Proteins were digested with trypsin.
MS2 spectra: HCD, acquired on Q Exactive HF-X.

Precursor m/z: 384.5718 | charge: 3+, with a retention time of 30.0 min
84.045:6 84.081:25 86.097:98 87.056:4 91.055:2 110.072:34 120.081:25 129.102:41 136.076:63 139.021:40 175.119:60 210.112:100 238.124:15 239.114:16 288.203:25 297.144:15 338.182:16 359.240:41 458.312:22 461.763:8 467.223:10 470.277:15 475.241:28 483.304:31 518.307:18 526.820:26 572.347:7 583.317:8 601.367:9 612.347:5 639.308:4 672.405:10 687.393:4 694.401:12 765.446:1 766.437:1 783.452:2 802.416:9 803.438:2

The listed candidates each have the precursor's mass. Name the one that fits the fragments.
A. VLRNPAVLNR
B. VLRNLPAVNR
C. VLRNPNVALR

Answer: C
In terms of matched b and y ions, the counts are 6 for A, 5 for B and 10 for C.

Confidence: 99%
Fragment matches: 86.097: imm L/I | 175.119: y1 | 359.240: y3 | 483.304: b4 | 526.820: y9²⁺ | 288.203: y2 | 458.312: y4 | 518.307: y9-NH3²⁺ | 470.277: y8²⁺ | 694.401: b6 | 461.763: y8-NH3²⁺ | 572.347: y5 | 87.056: imm N | 783.452: y7
Likely interfering peptide: THIDVIHYR [z=3] - 239.114: b2 | 338.182: y2 | 467.223: b4 | 475.241: y3 | 687.393: y5 | 802.416: y6